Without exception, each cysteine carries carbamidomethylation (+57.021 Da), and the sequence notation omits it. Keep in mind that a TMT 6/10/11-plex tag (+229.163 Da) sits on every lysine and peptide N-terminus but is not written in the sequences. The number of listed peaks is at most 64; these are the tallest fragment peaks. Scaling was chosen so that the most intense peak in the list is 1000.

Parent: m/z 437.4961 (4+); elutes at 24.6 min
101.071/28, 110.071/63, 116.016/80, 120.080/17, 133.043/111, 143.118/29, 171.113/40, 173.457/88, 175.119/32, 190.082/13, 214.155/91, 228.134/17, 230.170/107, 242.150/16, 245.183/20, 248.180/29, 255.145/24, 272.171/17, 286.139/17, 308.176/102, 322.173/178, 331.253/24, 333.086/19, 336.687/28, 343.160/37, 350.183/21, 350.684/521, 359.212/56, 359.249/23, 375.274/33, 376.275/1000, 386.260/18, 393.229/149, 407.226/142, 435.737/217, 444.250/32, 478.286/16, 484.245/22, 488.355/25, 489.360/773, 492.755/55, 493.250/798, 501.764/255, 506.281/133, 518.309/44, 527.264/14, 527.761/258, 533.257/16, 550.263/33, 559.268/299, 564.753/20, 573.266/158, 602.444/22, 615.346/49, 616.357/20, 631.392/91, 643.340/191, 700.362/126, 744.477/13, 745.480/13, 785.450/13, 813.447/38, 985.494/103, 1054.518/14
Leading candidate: EFHGLGDCIIK - very high, 99%
Share of listed intensity explained: 72% | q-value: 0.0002 | From protein: ADP/ATP translocase 1 (SLC25A4, P12235) | Protein positions: 153-163 | Residues whose order the peaks leave open: none
Assigned peaks:
101.071/28 unassigned, 110.071/63 H immonium, 116.016/80 unassigned, 120.080/17 F immonium, 133.043/111 C(cam) immonium, 143.118/29 int GL-28, 171.113/40 int GL, 173.457/88 unassigned, 175.119/32 unassigned, 190.082/13 unassigned, 214.155/91 unassigned, 228.134/17 int GLG, 230.170/107 intact tag, 242.150/16 unassigned, 245.183/20 y2^2+, 248.180/29 unassigned, 255.145/24 unassigned, 272.171/17 unassigned, 286.139/17 int LGD, 308.176/102 unassigned, 322.173/178 b3^2+, 331.253/24 unassigned, 333.086/19 int GDC, 336.687/28 unassigned, 343.160/37 int GLGD, 350.183/21 unassigned, 350.684/521 b4^2+, 359.212/56 b1, 359.249/23 y1-17, 375.274/33 unassigned, 376.275/1000 y1, 386.260/18 unassigned, 393.229/149 unassigned, 407.226/142 b5^2+, 435.737/217 b6^2+, 444.250/32 unassigned, 478.286/16 a2, 484.245/22 b7-18^2+, 488.355/25 unassigned, 489.360/773 y2, 492.755/55 unassigned, 493.250/798 b7^2+, 501.764/255 unassigned, 506.281/133 b2, 518.309/44 unassigned, 527.264/14 unassigned, 527.761/258 unassigned, 533.257/16 unassigned, 550.263/33 unassigned, 559.268/299 unassigned, 564.753/20 unassigned, 573.266/158 b8^2+, 602.444/22 y3, 615.346/49 a3, 616.357/20 unassigned, 631.392/91 unassigned, 643.340/191 b3, 700.362/126 b4, 744.477/13 unassigned, 745.480/13 unassigned, 785.450/13 a5, 813.447/38 b5, 985.494/103 b7, 1054.518/14 unassigned

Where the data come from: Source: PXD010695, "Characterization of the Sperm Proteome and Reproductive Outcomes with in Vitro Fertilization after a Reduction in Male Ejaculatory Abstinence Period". Sample origin: Homo sapiens. Sample conditions: material: sperm from semen; clinical group: normal. Digested with trypsin. Fragmentation was carried out by HCD, with Orbitrap Fusion as the instrument.